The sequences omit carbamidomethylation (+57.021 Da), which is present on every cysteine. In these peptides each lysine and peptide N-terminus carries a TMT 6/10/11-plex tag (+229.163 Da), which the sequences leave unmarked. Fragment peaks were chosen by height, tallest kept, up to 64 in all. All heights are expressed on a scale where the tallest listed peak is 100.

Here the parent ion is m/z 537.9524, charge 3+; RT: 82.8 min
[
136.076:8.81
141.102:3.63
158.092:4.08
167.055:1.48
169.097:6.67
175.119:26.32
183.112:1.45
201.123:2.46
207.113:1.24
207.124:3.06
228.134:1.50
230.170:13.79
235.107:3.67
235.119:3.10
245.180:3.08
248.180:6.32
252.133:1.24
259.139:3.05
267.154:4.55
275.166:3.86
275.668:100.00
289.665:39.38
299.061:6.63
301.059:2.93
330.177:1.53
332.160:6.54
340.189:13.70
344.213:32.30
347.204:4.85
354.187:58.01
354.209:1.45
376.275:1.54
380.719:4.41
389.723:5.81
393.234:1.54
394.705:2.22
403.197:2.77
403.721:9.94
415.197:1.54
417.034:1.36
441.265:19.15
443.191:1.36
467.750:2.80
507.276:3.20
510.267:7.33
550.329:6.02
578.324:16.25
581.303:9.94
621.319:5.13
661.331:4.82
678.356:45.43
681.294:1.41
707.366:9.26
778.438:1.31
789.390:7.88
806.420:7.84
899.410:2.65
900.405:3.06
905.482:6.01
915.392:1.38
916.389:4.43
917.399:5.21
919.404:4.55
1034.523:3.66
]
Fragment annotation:
y_1 +R: 175.12
y_3 +AT: 347.20
y_4 +Y: 510.27
y_5 +A: 581.30
y_6 +P: 678.36
y_8 +VQ: 905.48
y_9 +E: 1034.52
b_1 +N: 344.21
b_2 +P: 441.27
b_3 +H: 578.32
b_3^2: 289.67
b_4 +E: 707.37
b_4^2: 354.19
b_5^2 +V: 403.72
b_6^2 +Q: 467.75
y_1-NH3: 158.09
y_2-NH3: 259.14
y_3-NH3: 330.18
y_6-NH3: 661.33
y_7-NH3: 789.39
y_7-H2O^2: 394.71
b_7-H2O^2: 507.28
a_3: 550.33
parent^2: 806.42
int. PA-CO: 141.10
int. PA: 169.10
int. AY-CO: 207.11
int. PH-CO: 207.12
int. VQ: 228.13
int. AY: 235.11
int. PH: 235.12
int. PAY: 332.16
int. PAYA: 403.20
immonium Y: 136.08
whole tag: 230.17
Rank 1: NPHEVQPAYATR [very high, 99%]
PTMs: only the fixed ones
Chemical formula: C68[13C]4H111N20[15N]O21
Precursor error: -0.9 ppm
Matched intensity: 66%
Cleavages seen: 10 of 11
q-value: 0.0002
Source protein: Egl nine homolog 1 (EGLN1, Q9GZT9)
Taxon: Homo sapiens
Precursor neutral mass: 1610.835 Da
Residues the ladder does not order: A10-T11

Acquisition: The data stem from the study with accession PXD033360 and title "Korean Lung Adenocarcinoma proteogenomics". The sample was sourced from Homo sapiens. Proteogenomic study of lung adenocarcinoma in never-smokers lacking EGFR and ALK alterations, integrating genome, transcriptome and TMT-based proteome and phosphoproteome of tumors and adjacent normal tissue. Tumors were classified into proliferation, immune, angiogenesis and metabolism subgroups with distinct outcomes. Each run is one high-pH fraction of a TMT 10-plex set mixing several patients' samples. Experimental condition: material: lung tissue; clinical group: never-smoker lung adenocarcinoma without EGFR or ALK alteration; extract: tryptic peptides, high-pH reversed-phase fraction, global proteome; fraction: 24. Protein cleavage by trypsin. The peptide ions were fragmented by HCD; the mass spectrometer was Q Exactive.